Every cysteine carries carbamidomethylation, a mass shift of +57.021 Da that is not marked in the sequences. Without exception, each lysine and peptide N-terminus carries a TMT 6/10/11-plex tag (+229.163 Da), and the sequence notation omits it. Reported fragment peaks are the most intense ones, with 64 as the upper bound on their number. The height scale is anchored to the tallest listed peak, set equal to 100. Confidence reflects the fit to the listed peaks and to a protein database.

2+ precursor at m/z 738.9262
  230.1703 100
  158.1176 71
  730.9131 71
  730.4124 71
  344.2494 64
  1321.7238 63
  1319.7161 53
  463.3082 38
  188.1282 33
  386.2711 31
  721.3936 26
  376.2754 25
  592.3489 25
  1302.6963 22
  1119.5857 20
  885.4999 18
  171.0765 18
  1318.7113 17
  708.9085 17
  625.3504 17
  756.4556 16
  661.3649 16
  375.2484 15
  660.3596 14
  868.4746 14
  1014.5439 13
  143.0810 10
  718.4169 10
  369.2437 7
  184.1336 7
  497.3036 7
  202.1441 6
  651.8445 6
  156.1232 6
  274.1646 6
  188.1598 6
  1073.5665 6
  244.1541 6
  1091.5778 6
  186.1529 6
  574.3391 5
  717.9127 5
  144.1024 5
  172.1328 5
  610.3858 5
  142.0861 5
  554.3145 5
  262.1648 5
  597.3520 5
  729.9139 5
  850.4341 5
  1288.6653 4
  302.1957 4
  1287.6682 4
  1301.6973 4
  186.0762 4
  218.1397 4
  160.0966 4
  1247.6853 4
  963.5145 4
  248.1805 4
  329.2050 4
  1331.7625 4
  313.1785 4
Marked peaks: 376.2754: y(1) +K | 463.3082: y(2) +S | 592.3489: y(3) +E | 721.3936: y(4) +E | 850.4341: y(5) +E | 963.5145: y(6) +L | 1091.5778: y(7) +Q | 386.2711: b(1) +R | 756.4556: b(4) +QLE | 885.4999: b(5) +E | 1014.5439: b(6) +E | 574.3391: y(3)-H2O | 1073.5665: y(7)-H2O | 497.3036: b(2)-NH3 | 610.3858: b(3)-NH3 | 868.4746: b(5)-NH3 | 729.9139: precursor-H2O(2+) | 730.4124: precursor-NH3(2+) | 230.1703: whole tag | 730.9131: precursor-NH3(2+) iso1
Call: RQLEEESK
Assignment confidence: confident
Molecular formula: C57[13C]8H111N15[15N]2O21
Calculated mass: 1475.8350 Da
Precursor error: +2.0 ppm
Explained intensity: 45%
Bonds covered: 7 of 7

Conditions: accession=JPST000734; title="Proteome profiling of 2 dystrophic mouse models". The sample was prepared from Mus musculus. The sample: strain: C57BL/6 background; material: tibialis anterior muscle; health: mixed: healthy and Duchenne muscular dystrophy models; multiplexed genotypes: wild type, mdx, mdx52 (3 mice each); fraction: IEF fraction 72. The digesting enzyme was trypsin. The measurements used Q Exactive as the mass spectrometer and HCD for fragmentation.